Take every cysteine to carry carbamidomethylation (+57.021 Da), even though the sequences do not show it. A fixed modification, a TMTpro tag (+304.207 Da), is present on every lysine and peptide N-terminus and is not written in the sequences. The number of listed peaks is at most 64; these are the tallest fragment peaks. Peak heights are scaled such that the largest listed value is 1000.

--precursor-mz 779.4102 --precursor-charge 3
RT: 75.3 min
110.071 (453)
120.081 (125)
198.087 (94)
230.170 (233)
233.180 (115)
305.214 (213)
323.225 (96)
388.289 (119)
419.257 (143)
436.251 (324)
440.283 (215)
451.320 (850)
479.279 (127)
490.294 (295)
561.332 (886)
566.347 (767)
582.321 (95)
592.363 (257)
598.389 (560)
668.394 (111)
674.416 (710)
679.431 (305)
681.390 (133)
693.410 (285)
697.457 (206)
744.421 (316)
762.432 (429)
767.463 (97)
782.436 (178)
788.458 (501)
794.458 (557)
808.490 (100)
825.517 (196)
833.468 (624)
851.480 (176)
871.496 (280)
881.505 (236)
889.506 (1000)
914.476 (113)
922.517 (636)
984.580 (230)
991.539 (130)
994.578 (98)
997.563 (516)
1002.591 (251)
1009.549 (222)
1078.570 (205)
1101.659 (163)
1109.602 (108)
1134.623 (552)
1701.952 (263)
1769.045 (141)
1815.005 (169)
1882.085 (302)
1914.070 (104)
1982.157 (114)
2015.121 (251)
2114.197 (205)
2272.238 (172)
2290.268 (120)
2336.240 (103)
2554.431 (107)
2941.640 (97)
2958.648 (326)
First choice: SSITSAASSMDSLDIDK (99%)
Molecular formula: C85[13C]14H168N20[15N]4O37S | Precursor mass error: +0.6 ppm | Matched intensity: 33% | Protein: Ras association (RalGDS/AF-6) and pleckstrin homology domains 1 (Raph1, A0A8I6A272) | Protein positions: 210-226 | Protein's organism: Rattus norvegicus | Precursor neutral mass: 2335.209 Da
Annotation: 451.32 is y1; 566.35 is y2; 679.43 is y3; 794.46 is y4; 994.58 is y6; 1109.60 is y7; 479.28 is b2; 592.36 is b3; 693.41 is b4; 851.48 is b6; 922.52 is b7; 1009.55 is b8; 762.43 is b5-H2O; 833.47 is b6-H2O; 991.54 is b8-H2O; 1078.57 is b9-H2O; 305.21 is whole tag

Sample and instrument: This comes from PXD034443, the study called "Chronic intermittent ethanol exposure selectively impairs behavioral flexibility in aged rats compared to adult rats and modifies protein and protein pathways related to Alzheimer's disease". This one is from Rattus norvegicus. Conditions of this sample: material: hippocampus; time: young adult (8 weeks old at start); tmt mix: ethanol gavage and water gavage rats; fraction: 21. Enzymatic digestion was performed using trypsin. Spectra were acquired on Q Exactive HF.